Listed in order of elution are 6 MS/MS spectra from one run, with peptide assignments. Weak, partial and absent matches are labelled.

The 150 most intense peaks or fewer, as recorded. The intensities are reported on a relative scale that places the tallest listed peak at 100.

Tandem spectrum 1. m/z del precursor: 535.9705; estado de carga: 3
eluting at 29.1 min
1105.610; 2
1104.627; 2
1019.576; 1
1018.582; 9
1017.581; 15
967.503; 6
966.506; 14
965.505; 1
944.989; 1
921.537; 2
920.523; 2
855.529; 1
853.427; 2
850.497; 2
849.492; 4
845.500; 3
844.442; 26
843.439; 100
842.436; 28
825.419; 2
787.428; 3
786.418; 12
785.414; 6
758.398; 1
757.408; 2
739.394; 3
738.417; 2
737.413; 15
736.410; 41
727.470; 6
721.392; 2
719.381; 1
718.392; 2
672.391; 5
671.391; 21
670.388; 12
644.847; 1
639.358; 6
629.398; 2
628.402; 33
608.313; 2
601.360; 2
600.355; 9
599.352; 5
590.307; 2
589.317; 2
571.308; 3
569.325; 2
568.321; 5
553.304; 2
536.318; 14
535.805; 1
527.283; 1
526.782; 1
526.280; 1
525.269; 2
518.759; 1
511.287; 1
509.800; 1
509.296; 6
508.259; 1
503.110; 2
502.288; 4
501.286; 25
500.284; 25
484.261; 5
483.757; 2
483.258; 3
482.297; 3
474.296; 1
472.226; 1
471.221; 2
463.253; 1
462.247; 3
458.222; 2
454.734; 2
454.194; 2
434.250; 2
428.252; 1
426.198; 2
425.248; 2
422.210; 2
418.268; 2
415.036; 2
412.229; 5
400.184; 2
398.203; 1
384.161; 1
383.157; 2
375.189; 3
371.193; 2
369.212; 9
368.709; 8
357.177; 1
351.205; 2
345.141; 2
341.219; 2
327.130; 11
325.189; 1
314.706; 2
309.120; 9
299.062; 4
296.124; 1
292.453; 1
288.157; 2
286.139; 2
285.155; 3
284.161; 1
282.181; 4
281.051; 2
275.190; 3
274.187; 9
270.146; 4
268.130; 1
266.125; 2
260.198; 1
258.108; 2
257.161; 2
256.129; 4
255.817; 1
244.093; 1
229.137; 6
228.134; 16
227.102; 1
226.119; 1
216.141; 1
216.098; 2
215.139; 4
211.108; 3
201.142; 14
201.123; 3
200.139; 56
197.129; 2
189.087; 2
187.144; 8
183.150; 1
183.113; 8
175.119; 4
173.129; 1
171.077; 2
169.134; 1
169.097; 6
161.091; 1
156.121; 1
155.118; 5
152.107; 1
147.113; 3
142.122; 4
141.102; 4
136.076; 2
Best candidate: LTSSLSPALPAGVHQK
Probability correct: 99%
Cleavages seen: 10 of 15
Ion assignments: 147.113 y1, 412.229 y3, 568.321 y5, 639.358 y6, 736.410 y7, 368.709 y7²⁺, 849.492 y8, 425.248 y8²⁺, 920.523 y9, 1017.581 y10, 509.296 y10²⁺, 1104.627 y11, 215.139 b2, 589.317 b6, 757.408 b8, 257.161 y2-H2O, 719.381 y7-NH3, 600.355 y12-H2O²⁺, 197.129 b2-H2O, 284.161 b3-H2O, 371.193 b4-H2O, 571.308 b6-H2O, 739.394 b8-H2O, 721.392 b15-H2O²⁺, 187.144 a2, 216.141 b2 isotope, 509.800 y10²⁺ isotope, 569.325 y5 isotope, 737.413 y7 isotope, 738.417 y7 2nd isotope, 850.497 y8 isotope, 1018.582 y10 isotope

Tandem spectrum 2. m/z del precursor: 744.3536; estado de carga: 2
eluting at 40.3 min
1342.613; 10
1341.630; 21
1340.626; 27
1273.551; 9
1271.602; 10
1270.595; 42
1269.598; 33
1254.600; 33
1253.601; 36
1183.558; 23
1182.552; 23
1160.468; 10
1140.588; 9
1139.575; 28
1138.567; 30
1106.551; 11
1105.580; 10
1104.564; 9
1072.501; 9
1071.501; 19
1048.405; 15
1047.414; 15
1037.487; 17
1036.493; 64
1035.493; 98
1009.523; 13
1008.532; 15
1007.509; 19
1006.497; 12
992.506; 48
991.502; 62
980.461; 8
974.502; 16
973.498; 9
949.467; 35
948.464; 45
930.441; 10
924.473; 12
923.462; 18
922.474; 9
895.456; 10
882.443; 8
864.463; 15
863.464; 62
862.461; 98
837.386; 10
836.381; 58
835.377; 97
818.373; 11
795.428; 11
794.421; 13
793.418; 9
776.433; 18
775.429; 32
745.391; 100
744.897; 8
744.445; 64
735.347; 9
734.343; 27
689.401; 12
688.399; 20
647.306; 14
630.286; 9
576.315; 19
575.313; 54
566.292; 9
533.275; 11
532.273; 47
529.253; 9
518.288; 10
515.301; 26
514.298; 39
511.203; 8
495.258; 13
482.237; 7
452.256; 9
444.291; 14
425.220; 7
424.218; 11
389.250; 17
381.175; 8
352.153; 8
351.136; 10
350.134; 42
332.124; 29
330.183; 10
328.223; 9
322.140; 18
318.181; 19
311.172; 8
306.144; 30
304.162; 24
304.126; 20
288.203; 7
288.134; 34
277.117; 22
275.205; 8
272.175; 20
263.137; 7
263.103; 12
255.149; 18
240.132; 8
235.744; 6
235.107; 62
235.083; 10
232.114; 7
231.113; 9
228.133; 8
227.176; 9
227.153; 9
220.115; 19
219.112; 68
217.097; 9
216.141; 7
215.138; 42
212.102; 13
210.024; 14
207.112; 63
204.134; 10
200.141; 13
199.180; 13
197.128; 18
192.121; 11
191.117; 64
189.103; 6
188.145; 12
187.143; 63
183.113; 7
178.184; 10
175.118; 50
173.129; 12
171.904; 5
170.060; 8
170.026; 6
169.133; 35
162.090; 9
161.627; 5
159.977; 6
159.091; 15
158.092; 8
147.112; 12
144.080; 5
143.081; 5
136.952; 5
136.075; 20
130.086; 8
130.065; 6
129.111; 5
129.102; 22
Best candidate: FSDFESSIGETIR
Probability correct: 99%
Cleavages seen: 12 of 12
Ion assignments: 175.118 y1, 288.203 y2, 389.250 y3, 518.288 y4, 575.313 y5, 688.399 y6, 775.429 y7, 862.461 y8, 991.502 y9, 1138.567 y10, 1253.601 y11, 1340.626 y12, 235.107 b2, 350.134 b3, 158.092 y1-NH3, 973.498 y9-H2O, 217.097 b2-H2O, 332.124 b3-H2O, 207.112 a2, 322.140 a3, 351.136 b3 isotope, 576.315 y5 isotope, 689.401 y6 isotope, 776.433 y7 isotope, 863.464 y8 isotope, 864.463 y8 2nd isotope, 992.506 y9 isotope, 1139.575 y10 isotope, 1140.588 y10 2nd isotope, 1254.600 y11 isotope, 1341.630 y12 isotope

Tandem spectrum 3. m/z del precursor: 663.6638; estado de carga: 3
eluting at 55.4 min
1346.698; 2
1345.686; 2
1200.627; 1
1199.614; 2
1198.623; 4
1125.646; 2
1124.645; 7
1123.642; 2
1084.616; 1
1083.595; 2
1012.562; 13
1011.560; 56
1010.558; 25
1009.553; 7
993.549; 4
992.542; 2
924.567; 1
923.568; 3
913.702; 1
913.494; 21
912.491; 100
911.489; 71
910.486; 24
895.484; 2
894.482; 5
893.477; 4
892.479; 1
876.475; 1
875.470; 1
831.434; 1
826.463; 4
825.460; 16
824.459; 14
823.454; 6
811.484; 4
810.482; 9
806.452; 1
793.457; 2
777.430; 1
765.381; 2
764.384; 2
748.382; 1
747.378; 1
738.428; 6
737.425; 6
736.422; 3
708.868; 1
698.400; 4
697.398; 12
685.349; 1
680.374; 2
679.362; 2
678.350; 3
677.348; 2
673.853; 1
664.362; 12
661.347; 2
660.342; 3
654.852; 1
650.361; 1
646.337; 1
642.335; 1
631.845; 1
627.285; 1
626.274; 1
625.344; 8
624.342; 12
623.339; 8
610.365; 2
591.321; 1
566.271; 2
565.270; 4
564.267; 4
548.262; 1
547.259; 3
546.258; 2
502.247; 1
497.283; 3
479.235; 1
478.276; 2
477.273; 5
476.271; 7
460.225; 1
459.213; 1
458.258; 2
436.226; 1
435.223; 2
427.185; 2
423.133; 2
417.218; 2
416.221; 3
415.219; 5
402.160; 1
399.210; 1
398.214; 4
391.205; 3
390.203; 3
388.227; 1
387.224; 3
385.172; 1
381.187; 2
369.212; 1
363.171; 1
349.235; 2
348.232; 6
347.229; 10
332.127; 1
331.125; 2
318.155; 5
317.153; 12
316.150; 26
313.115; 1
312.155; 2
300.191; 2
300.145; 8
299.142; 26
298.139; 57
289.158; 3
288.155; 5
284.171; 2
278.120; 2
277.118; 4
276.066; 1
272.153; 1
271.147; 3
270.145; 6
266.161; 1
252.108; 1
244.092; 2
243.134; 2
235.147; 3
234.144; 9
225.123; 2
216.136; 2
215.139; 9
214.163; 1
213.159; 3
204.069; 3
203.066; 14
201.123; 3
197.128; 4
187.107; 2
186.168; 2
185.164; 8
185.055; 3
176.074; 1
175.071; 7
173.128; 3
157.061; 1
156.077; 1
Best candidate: ELSDQAFDC[Carbamidomethyl]IISLVNHK
Probability correct: 90%
Cleavages seen: 12 of 16
Ion assignments: 284.171 y2, 398.214 y3, 497.283 y4, 610.365 y5, 697.398 y6, 810.482 y7, 923.568 y8, 1083.595 y9, 1198.623 y10, 1345.686 y11, 708.868 y12²⁺, 243.134 b2, 266.161 y2-H2O, 381.187 y3-NH3, 680.374 y6-NH3, 793.457 y7-NH3, 764.384 y13-NH3²⁺, 225.123 b2-H2O, 312.155 b3-H2O, 427.185 b4-H2O, 626.274 b6-H2O, 215.139 a2, 698.400 y6 isotope, 811.484 y7 isotope, 924.567 y8 isotope, 1346.698 y11 isotope

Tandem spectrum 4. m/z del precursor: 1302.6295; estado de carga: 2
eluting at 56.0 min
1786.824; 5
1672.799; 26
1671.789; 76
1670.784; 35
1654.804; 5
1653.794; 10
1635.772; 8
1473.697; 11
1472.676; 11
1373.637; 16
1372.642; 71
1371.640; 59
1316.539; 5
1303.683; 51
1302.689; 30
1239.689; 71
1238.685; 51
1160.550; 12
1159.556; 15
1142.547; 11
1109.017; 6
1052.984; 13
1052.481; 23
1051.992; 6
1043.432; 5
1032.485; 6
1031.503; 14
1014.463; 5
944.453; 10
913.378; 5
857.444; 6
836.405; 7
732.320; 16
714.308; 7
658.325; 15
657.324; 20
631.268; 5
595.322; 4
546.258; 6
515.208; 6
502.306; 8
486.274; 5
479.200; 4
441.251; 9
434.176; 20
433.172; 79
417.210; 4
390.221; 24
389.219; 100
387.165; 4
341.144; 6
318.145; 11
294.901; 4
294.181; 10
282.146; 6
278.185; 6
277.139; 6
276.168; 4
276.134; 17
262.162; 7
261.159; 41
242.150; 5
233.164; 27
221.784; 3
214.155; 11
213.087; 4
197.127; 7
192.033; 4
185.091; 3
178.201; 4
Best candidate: LFQIPGYDPTTPDQSSSISEFFK
Probability correct: 99%
Cleavages seen: 13 of 22
Ion assignments: 294.181 y2, 441.251 y3, 657.324 y5, 857.444 y7, 944.453 y8, 1159.556 y10, 1371.640 y12, 1472.676 y13, 1670.784 y15, 1051.992 y19²⁺, 261.159 b2, 389.219 b3, 502.306 b4, 1031.503 b9, 276.168 y2-H2O, 1014.463 y9-NH3, 1142.547 y10-NH3, 1653.794 y15-NH3, 233.164 a2, 318.145 int PGY, 341.144 int PDQ, 433.172 int PGYD, 515.208 int PDQSS, 631.268 int PGYDPT, 262.162 b2 isotope, 390.221 b3 isotope, 434.176 int PGYD isotope, 658.325 y5 isotope, 1160.550 y10 isotope, 1372.642 y12 isotope, 1373.637 y12 2nd isotope, 1654.804 y15-NH3 isotope

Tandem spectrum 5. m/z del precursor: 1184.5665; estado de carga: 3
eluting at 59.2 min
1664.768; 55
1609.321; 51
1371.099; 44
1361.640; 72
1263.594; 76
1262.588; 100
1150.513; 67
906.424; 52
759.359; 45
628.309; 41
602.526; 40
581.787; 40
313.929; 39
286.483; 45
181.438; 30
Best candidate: DSTAATSGDKLNELVNSALDSTVINEFMQHSTR
Probability correct: 60%
Ion assignments: 628.309 y5, 759.359 y6, 906.424 y7, 1262.588 y10, 1361.640 y11, 1664.768 y14, 1263.594 y10 isotope

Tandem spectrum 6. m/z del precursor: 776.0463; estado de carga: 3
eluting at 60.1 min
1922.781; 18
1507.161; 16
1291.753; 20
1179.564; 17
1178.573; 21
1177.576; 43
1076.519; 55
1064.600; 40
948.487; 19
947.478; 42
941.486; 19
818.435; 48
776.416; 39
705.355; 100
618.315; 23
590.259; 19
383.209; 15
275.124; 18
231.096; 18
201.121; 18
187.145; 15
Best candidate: LC[Carbamidomethyl]QTLGLESFTEELSNELSR
Probability correct: 90%
Cleavages seen: 6 of 19
Ion assignments: 618.315 y5, 705.355 y6, 818.435 y7, 947.478 y8, 1076.519 y9, 1177.576 y10, 201.121 int LS, 231.096 int TE, 948.487 y8 isotope, 1178.573 y10 isotope

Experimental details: Source organism: Saccharomyces cerevisiae. Sample details: method: Orbitrap Fusion Lumos, C-terminal FLAG tag dataset. Protease: trypsin.